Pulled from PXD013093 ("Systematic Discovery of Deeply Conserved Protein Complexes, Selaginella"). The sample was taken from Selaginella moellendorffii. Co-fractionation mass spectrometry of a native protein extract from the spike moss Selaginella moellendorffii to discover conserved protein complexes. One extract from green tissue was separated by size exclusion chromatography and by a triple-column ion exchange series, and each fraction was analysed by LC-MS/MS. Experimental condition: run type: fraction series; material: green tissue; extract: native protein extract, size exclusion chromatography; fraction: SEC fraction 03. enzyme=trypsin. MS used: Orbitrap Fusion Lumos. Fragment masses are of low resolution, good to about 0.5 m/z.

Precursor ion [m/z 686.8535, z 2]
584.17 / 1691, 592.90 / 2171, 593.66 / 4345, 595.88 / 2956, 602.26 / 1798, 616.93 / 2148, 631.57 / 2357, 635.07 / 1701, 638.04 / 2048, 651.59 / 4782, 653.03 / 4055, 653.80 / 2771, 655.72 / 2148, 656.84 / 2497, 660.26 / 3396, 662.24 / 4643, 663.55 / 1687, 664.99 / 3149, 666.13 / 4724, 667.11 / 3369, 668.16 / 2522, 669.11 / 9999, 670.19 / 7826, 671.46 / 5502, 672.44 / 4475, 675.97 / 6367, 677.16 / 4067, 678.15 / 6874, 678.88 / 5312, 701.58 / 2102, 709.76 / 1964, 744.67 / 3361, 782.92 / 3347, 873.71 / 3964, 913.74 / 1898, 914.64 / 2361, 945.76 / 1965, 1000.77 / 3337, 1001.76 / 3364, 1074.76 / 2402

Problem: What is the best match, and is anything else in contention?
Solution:
1. AVQEEDKLSPEK (0.98)

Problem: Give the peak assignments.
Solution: 678.15: parent-H2O^2, 651.59: y(11)^2, 1074.76: y(9), 701.58: y(6)

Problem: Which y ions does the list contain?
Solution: y6, y9 and y11.

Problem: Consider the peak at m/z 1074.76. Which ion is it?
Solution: m/z 1074.76 corresponds to y(9), i.e. the last 9 residues (EEDKLSPEK), charge 1+.